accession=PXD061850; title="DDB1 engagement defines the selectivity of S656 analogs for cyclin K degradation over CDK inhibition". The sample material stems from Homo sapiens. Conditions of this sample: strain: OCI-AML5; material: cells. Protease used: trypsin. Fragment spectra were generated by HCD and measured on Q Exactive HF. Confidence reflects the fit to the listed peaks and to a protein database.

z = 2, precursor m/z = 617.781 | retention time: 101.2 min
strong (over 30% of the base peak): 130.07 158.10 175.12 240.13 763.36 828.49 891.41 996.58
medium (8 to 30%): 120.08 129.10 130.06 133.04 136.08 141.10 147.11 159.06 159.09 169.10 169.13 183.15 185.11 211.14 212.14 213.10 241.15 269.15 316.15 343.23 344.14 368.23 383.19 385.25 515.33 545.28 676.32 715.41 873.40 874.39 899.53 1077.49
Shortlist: {"(+26.02)-MWQSMC(+57.02)PLR": "likely"}
Explained peaks: 130.07 = a1 | 891.41 = y7 | 763.36 = y6 | 175.12 = y1 | 316.15 = a2 | 368.23 = y3-NH3 | 344.14 = b2 | 874.39 = y7-NH3 | 385.25 = y3 | 545.28 = y4 | 159.09 = immonium W | 676.32 = y5 | 211.14 = internal-PL | 133.04 = immonium C(cam) | 183.15 = internal-PL-CO | 873.40 = y7-H2O | 1077.49 = y8